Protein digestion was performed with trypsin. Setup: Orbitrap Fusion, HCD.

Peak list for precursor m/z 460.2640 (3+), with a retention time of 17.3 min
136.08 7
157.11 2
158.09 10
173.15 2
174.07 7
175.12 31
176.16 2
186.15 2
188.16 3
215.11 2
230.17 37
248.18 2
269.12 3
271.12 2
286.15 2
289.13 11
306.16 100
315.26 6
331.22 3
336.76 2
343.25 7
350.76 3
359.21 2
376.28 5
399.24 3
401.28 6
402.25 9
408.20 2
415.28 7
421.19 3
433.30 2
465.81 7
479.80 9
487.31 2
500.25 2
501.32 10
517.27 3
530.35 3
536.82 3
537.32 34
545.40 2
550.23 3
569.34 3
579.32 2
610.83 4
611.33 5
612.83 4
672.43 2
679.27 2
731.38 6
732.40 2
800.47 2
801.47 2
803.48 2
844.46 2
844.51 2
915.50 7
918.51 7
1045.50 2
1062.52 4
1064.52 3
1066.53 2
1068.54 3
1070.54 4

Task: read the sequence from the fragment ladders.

The precursor has m/z 460.2640 and charge 3+, which gives a neutral mass of 1377.770 Da.

y series, C-terminal end first, starting from the mass of water plus a proton (19.018):
y1 175.12: +156.10 = R
y2 306.16: +131.04 = M
y3 421.19: +115.03 = D
y4 550.23: +129.04 = E
y5 679.27: +129.04 = E
What remains between the final y ion and the whole peptide (MH+)? 699.51 = tentatively K(+229.16) + L/I, after taking off the terminal +229.16, order unknown

Sequence with mass gaps: {699.51}EEDMR.

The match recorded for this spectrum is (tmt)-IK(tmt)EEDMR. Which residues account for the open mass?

(tmt)-IK(tmt) weighs 699.505, for the gap of 699.51.
Its calculated mass is 1377.769 Da, and the precursor gives 1377.770.

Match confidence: 0.99
Fragment matches: y1 175.12 | y2 306.16 | y3 421.19 | y4 550.23 | y5 679.27 | b1 343.25 | b2^2+ 350.76 | b3^2+ 415.28 | b4^2+ 479.80 | b5^2+ 537.32 | y1-H2O 157.11 | y1-NH3 158.09 | y2-NH3 289.13 | a1 315.26 | int. K(tmt)E 487.31 | int. K(tmt)EED 731.38 | tag ion 230.17